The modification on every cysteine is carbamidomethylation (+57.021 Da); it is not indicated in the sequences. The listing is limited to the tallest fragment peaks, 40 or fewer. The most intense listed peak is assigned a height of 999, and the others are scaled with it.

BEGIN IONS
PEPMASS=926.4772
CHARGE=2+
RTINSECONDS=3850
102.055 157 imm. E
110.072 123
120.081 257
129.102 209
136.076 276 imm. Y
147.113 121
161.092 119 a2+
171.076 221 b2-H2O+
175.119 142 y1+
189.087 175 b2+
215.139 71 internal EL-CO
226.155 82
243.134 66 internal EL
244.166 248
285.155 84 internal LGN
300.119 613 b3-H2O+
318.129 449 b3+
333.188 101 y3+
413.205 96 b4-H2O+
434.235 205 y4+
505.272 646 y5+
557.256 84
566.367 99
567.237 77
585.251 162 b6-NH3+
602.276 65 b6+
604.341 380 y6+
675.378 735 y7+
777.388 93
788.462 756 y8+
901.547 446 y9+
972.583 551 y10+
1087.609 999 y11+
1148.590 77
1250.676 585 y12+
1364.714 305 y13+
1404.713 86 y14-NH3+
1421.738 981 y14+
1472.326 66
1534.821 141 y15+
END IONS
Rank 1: TSELGNYDALLAVATTGR
Conf.: 99%
PTMs: none
Chemical formula: C79H130N22O29
Theoretical neutral mass: 1850.9374 Da
Error: +1.3 ppm
Matched intensity: 86%
Observed mass: 1850.940 Da
Residues whose order the peaks leave open: T1-S2, T16-G17

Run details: Species in the dataset: Homo sapiens and Mycobacterium tuberculosis H37Rv. Conditions of this sample: material: exhaled breath condensate; extract: total protein, trypsin digest. Peptides were generated by digestion with trypsin. MS used: Q Exactive HF-X.